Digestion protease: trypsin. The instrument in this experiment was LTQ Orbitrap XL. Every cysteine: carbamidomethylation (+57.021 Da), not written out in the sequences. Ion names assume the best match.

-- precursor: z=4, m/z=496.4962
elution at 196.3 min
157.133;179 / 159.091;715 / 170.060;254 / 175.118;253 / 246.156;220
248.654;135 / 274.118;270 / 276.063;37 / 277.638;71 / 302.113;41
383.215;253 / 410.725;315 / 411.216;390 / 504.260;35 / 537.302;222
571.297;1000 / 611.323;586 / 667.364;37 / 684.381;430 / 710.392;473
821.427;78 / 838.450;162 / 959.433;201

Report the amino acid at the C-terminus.
The residue is arginine (R).

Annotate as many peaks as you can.
159.091 immonium W
175.118 y1
246.156 y2
248.654 y4 2+
274.118 DW-CO internal
276.063 CD internal
277.638 b4-NH3 2+
302.113 DW internal
383.215 y3
410.725 y7-H2O 2+
411.216 y7-NH3 2+
504.260 y8-NH3 2+
571.297 b4
611.323 y5
684.381 b5
710.392 y6
821.427 y7-NH3
838.450 y7
959.433 b7

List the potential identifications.
WRLDLCDWQVDLHAR
Est. probability: 0.99

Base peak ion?
The peak at m/z 571.297 is b4: the first 4 residues (WRLD), charge 1+.

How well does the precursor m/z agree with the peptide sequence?
Computed m/z 496.4968, giving -1.2 ppm error.

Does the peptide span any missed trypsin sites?
Count: 1. Location: after R2.

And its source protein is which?
Putative glucose-6-phosphate 1-epimerase (yeaD, Q88P33), residues 119 to 133.